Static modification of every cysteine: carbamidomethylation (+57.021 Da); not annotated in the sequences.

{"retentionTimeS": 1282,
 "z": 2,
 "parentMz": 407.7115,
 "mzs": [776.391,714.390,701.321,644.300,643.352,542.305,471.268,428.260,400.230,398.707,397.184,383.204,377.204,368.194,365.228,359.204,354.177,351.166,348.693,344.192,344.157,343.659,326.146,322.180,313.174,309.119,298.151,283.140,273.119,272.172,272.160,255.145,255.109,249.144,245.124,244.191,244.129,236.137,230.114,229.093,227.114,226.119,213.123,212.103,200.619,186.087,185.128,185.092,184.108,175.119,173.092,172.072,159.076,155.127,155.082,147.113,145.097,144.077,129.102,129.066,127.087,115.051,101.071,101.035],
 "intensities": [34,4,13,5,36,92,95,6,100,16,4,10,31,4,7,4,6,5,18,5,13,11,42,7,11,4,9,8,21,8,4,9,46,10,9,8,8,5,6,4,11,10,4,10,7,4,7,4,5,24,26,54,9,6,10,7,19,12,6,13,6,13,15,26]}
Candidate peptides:
#1 (carb)-GATAAPQR [high]
From protein: WW domain-binding protein 11 (WBP11, Q9Y2W2)
Protein positions: 591-598
Measured neutral mass: 813.408 Da
Identified fragments:
  400.23 y3
  471.27 y4
  542.31 y5
  172.07 b2
  255.11 b3-H2O
  326.15 b4-H2O
  643.35 y6
  101.04 b1
  173.09 int(AT)
  175.12 y1
  273.12 b3
  145.10 int(AT-CO)
  348.69 y7-H2O++
  398.71 parent-H2O++
  101.07 imm(Q)
  344.16 b4
  144.08 a2
  313.17 y6-H2O++
  226.12 int(PQ)
  383.20 y3-NH3
  155.08 int(AT-H2O)
  245.12 a3
  244.13 int(ATA)
  322.18 y6++
  236.14 y4++
  397.18 b5-H2O
  714.39 y7
  368.19 int(AAPQ)

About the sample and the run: Source species: Homo sapiens. The digestion used trypsin. Fragmented by HCD.